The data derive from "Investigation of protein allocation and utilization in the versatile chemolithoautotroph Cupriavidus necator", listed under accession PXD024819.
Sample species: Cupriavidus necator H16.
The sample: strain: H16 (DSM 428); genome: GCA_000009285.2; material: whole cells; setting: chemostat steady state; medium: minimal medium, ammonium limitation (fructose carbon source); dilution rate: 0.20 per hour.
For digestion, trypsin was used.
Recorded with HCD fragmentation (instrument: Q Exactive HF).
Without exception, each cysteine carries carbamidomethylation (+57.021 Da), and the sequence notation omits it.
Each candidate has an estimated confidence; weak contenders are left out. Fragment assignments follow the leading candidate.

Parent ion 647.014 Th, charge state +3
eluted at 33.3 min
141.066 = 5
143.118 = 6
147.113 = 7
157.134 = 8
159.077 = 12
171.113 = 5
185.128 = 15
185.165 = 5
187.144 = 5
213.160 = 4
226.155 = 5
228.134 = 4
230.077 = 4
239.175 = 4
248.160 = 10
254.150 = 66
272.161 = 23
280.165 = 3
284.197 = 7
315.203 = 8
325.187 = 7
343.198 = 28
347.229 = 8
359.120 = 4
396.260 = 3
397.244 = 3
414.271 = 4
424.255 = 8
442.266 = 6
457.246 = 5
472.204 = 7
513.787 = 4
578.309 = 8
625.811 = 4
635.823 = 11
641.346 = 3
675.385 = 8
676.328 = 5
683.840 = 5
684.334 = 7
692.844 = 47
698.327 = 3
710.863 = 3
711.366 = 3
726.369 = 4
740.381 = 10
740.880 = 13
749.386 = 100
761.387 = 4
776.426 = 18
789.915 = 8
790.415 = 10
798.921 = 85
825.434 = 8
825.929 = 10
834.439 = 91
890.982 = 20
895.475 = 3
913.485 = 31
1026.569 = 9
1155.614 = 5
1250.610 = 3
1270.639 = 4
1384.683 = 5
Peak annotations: 749.39 -> y13++ | 834.44 -> y15++ | 798.92 -> y14++ | 254.15 -> b3-H2O | 692.84 -> y12++ | 913.49 -> y8 | 343.20 -> b4 | 272.16 -> b3 | 890.98 -> y16++ | 776.43 -> y7 | 185.13 -> internal LA | 740.88 -> y13-NH3++ | 159.08 -> b2 | 635.82 -> y11++ | 248.16 -> y2 | 825.93 -> y15-NH3++ | 740.38 -> y13-H2O++ | 790.42 -> y14-NH3++ | 1026.57 -> y9 | 424.26 -> b5-H2O | 578.31 -> y10++ | 675.39 -> y6 | 315.20 -> a4 | 789.92 -> y14-H2O++ | 347.23 -> y3 | 157.13 -> internal LA-CO | 825.43 -> y15-H2O++ | 472.20 -> internal LNDE | 284.20 -> internal LAV | 147.11 -> y1 | 684.33 -> y12-NH3++ | 325.19 -> b4-H2O | 442.27 -> b5 | 143.12 -> internal AV-CO | 1155.61 -> y10 | 683.84 -> y12-H2O++ | 171.11 -> internal AV | 185.17 -> internal VL-CO | 141.07 -> b2-H2O | 457.25 -> y8++ | 1384.68 -> y12 | 414.27 -> a5 | 230.08 -> internal ND | 1270.64 -> y11 | 359.12 -> internal NDE | 213.16 -> internal VL | 513.79 -> y9++ | 228.13 -> internal LN | 895.48 -> y8-H2O
Candidates:
- GTLAVLNDEIHTGRDVTK (0.99)
PTMs: none
Elemental formula: C82H139N25O29
Calculated monoisotopic mass: 1938.0171 Da
Matched intensity: 93%
Bond coverage: 14 of 17
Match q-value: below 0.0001
From protein: Asparaginase (ansA, Q0KAG0)
Protein positions: 194-211
Organism: Cupriavidus necator
Observed mass: 1938.020 Da
Order taken from the database: G1-T2, G13-D15